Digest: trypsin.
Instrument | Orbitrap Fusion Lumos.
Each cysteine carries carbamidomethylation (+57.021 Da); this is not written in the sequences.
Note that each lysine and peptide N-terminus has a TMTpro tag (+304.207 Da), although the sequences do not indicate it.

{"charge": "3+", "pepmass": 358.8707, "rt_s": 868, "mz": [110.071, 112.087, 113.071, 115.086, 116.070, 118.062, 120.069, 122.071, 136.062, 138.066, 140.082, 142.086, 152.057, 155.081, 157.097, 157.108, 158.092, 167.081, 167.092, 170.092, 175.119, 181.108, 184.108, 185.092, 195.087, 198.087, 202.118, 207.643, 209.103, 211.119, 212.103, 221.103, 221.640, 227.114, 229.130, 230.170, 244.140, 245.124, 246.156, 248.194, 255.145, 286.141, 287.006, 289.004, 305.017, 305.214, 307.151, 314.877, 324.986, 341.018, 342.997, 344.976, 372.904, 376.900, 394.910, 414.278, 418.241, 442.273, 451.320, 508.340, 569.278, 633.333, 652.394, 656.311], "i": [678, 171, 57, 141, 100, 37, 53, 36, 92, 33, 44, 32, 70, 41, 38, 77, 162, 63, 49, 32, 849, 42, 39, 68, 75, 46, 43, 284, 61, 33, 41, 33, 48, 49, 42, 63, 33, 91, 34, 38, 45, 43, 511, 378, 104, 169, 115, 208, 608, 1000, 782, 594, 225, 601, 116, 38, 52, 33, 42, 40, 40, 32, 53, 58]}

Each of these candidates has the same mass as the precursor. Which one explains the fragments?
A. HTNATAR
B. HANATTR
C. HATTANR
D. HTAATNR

A fits best. Matched fragment ions of the b and y series: 6 for A, 4 for B, 4 for C and 4 for D.

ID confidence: 90%
Labelled peaks:
- imm(H), 110.07
- imm(R-NH3), 112.09
- y1-H2O, 157.11
- y1-NH3, 158.09
- y1, 175.12
- b1++, 221.64
- y2-NH3, 229.13
- y2, 246.16
- tag ion, 305.21
- a1, 414.28
- y4, 418.24
- b1, 442.27
- y6, 633.33